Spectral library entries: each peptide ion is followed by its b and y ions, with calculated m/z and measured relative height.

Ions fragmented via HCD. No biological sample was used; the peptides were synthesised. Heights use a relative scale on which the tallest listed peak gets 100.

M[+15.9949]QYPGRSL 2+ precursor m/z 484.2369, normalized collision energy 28
219.134 1 y2
265.158 5 y5 2+
276.101 28 b2
346.690 1 y6 2+
375.174 8 b6 2+
432.257 5 y4
439.165 23 b3
529.309 100 y5
692.373 46 y6
820.431 5 y7

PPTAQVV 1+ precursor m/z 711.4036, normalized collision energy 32
118.086 4 y1
195.113 7 b2
217.155 2 y2
296.160 31 b3
345.213 4 y3
367.198 47 b4
416.250 2 y4
495.256 100 b5
594.325 78 b6
614.351 28 y6

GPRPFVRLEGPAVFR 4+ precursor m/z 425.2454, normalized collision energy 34
155.081 1 b2
175.119 18 y1
211.132 2 y3 2+
295.176 2 y5 2+
311.183 4 b3
322.187 39 y2
405.740 8 b7 2+
421.256 33 y3
462.282 2 b8 2+
492.293 25 y4
526.804 29 b9 2+
555.314 100 b10 2+
603.841 3 b11 2+
639.359 12 b12 2+

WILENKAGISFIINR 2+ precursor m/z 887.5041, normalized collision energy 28
300.171 40 b2
402.246 10 y3
413.255 10 b3
542.297 10 b4
681.380 20 y12 2+
737.922 100 y13 2+
749.430 50 y6
794.464 20 y14 2+
855.472 30 b7
919.536 80 y8
990.573 90 y9
1025.578 10 b9
1118.668 20 y10
1232.711 30 y11
1361.754 20 y12
1474.838 30 y13

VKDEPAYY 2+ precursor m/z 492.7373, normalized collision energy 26
182.081 100 y1
228.171 4 b2
285.150 1 b5 2+
320.669 3 b6 2+
343.198 1 b3
345.145 43 y2
402.200 10 b7 2+
472.240 11 b4
513.234 15 y4
640.330 70 b6
803.393 98 b7
885.399 9 y7

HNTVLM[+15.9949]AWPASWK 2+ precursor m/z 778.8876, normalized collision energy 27
147.113 22 y1
252.109 75 b2
333.192 23 y2
353.157 17 b3
420.224 17 y3
452.225 18 b4
485.234 2 b8 2+
491.261 5 y4
553.279 1 y9 2+
565.309 20 b5
569.279 1 b10 2+
588.314 100 y5
710.358 8 y12 2+
712.345 13 b6
774.393 20 y6
783.382 22 b7
845.430 18 y7
969.461 49 b8
992.466 21 y8
1066.514 2 b9
1105.550 31 y9
1137.551 10 b10
1204.618 15 y10
1224.583 11 b11
1305.666 36 y11
1410.662 8 b12
1419.709 19 y12

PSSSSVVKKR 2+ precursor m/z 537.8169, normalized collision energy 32
175.119 27 y1
185.092 31 b2
272.124 6 b3
303.214 8 y2
359.156 5 b4
402.259 11 y7 2+
431.309 20 y3
445.775 20 y8 2+
489.291 44 y9 2+
530.377 31 y4
545.257 5 b6
629.446 16 y5
716.478 30 y6
803.510 34 y7
890.542 85 y8
900.515 6 b9
977.574 100 y9

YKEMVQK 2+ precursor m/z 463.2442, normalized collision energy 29
147.113 25 y1
275.171 20 y2
292.166 17 b2
374.240 19 y3
381.713 38 y6 2+
421.208 6 b3
505.280 16 y4
634.323 100 y5
651.317 7 b5
762.418 27 y6

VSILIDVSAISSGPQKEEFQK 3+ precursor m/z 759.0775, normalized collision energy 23
147.113 2 y1
187.108 9 b2
275.171 1 y2
300.192 14 b3
413.276 18 b4
422.240 2 y3
526.360 6 b5
545.780 1 y9 2+
632.812 4 y11 2+
641.387 2 b6
689.354 5 y12 2+
724.873 6 y13 2+
768.389 24 y14 2+
817.923 14 y15 2+
875.436 78 y16 2+
931.978 100 y17 2+
988.520 67 y18 2+
1033.531 1 y8
1045.062 20 y19 2+
1088.578 16 y20 2+
1090.553 2 y9
1177.585 2 y10
1264.617 4 y11

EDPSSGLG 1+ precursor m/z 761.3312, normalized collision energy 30
333.177 6 y4
429.162 5 b4
516.194 9 b5
517.262 100 y6
573.215 20 b6
686.299 80 b7

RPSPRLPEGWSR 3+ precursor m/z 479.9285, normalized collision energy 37
175.119 33 y1
254.161 20 b2
262.151 5 y2
297.677 41 b5 2+
341.193 15 b3
354.219 3 b6 2+
366.177 16 y6 2+
402.746 1 b7 2+
438.246 8 b4
448.230 5 y3
467.267 11 b8 2+
495.778 16 b9 2+
505.252 54 y4
549.296 24 y9 2+
588.817 8 b10 2+
592.812 18 y10 2+
632.333 20 b11 2+
634.294 25 y5
641.339 100 y11 2+
731.347 70 y6
844.431 17 y7

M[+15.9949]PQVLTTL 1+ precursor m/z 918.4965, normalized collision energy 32
233.150 8 y2
245.095 33 b2
334.197 4 y3
373.154 86 b3
447.281 3 y4
472.222 100 b4
546.350 2 y5
585.307 43 b5
686.354 9 b6
771.461 3 y7
787.402 2 b7